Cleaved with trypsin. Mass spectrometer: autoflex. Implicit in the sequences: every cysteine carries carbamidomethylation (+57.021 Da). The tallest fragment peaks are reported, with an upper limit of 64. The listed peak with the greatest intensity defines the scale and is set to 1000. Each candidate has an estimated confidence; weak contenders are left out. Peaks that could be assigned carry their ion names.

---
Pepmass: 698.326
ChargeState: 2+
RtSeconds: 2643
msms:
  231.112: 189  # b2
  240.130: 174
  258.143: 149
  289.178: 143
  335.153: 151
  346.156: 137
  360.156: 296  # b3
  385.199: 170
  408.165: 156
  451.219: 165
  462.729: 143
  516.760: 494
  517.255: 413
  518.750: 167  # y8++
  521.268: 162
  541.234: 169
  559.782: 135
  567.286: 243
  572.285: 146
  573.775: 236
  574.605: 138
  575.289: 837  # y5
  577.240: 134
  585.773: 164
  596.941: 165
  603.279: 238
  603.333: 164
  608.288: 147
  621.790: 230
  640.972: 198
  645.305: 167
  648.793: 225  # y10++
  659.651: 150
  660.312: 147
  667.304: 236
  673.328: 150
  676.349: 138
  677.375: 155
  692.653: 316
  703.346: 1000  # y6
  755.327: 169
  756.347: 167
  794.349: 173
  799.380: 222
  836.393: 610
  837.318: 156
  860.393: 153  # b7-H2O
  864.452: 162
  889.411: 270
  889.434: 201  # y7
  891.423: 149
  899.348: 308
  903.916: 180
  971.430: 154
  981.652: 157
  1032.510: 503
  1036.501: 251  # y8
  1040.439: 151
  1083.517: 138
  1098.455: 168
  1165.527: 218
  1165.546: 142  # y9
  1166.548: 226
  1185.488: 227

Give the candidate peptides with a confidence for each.
VMEFWQGQTNR
Match probability: 99%

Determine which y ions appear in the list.
y5, y6, y7, y8, y9 and y10.

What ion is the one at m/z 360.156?
The identity of the m/z 360.156 peak is b3: the first 3 residues (VME), charge 1+.